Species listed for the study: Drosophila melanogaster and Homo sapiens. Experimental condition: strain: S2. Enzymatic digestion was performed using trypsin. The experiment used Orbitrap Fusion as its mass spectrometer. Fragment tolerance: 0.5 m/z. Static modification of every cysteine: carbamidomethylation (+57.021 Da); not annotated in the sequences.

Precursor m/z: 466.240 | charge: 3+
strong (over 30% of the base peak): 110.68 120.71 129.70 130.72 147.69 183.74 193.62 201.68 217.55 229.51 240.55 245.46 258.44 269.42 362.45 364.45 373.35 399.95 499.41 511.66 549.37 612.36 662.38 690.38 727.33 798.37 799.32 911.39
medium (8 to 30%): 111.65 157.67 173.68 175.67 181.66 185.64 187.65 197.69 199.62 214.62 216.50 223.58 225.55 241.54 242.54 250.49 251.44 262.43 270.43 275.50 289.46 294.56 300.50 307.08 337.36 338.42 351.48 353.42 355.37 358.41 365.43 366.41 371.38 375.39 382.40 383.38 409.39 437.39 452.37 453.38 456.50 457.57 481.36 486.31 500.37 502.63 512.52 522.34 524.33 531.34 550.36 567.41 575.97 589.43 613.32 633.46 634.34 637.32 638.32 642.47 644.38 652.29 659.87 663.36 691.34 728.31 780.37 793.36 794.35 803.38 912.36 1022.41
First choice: LDEQLADLHSQK
Estimated confidence: very high
Mods: none
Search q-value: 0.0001
Organism: Drosophila melanogaster
Residues the ladder does not order: D2-Q4, S10-K12
Labelled peaks: 362.45 (y3) | 364.45 (y6++) | 399.95 (y7++) | 456.50 (y8++) | 486.31 (b4) | 499.41 (y4) | 500.37 (y4 isotope) | 612.36 (y5) | 613.32 (y5 isotope) | 642.47 (y11++) | 727.33 (y6) | 728.31 (y6 isotope) | 798.37 (y7) | 799.32 (y7 isotope) | 911.39 (y8) | 912.36 (y8 isotope)